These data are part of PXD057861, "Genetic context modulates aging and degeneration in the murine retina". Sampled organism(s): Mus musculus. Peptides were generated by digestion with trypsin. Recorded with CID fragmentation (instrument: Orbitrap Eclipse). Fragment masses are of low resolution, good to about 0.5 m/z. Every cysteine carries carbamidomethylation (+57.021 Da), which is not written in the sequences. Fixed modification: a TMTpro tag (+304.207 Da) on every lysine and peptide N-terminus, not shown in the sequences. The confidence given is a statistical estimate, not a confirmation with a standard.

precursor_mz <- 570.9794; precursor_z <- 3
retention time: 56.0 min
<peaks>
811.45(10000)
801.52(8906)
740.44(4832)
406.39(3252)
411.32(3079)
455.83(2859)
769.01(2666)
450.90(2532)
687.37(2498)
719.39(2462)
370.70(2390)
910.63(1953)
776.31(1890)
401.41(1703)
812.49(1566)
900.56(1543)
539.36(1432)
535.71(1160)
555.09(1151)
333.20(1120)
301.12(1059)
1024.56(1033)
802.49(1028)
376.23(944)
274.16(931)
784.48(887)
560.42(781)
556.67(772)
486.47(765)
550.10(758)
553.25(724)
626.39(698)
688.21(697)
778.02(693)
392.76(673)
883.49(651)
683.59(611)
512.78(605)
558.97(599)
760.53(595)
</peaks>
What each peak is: 274.16 [y2] | 301.12 [y7+++] | 370.70 [b5++] | 376.23 [b1] | 401.41 [y6++] | 406.39 [b6++] | 411.32 [y3] | 450.90 [y7++] | 455.83 [b7++] | 486.47 [y8++] | 512.78 [b8++] | 539.36 [b2] | 560.42 [b9-H2O++] | 626.39 [b3] | 683.59 [b4] | 687.37 [y5] | 688.21 [y5 isotope] | 719.39 [b11++] | 740.44 [b5] | 769.01 [b12++] | 784.48 [y6-NH3] | 801.52 [y6] | 802.49 [y6 isotope] | 811.45 [b6] | 812.49 [b6 isotope] | 883.49 [y7-NH3] | 900.56 [y7] | 910.63 [b7] | 1024.56 [b8]
Candidates:
1. AYSGGAVNLYHVR 0.99
Elemental formula: C71[13C]7H120N20[15N]2O21 | Calculated monoisotopic mass: 1709.9174 Da | Explained intensity: 86% | Bond coverage: 11 of 12 | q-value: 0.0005 | Organism: Mus musculus | Precursor neutral mass: 1709.916 Da | Specificity: one end was not made by the enzyme | Order not fixed by the main ion series: L9-Y10